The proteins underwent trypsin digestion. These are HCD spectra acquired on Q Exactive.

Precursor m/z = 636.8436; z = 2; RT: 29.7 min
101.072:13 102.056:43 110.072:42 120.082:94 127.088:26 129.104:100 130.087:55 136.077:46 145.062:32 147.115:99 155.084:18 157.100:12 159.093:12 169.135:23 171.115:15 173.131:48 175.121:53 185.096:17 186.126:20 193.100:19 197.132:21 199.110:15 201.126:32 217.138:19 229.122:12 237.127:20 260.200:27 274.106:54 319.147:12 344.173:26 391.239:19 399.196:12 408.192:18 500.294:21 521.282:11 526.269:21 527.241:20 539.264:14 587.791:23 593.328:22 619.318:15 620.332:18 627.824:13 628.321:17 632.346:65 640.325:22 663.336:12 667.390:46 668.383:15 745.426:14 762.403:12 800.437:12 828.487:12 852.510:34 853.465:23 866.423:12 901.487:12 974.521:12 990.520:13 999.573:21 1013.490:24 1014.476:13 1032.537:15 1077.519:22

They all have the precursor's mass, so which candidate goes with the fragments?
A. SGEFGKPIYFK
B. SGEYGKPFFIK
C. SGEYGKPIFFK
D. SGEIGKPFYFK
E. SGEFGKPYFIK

Answer: E

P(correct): 99%
Assignments: 129.10: y1-H2O; 147.12: y1; 120.08: imm. F; 130.09: y1-NH3; 274.11: b3; 667.39: y5; 136.08: imm. Y; 102.06: imm. E; 852.51: y7; 145.06: b2; 260.20: y2; 1013.49: b9; 593.33: y10(2+); 999.57: y8; 500.29: y8(2+); 866.42: b8; 521.28: internal PYFI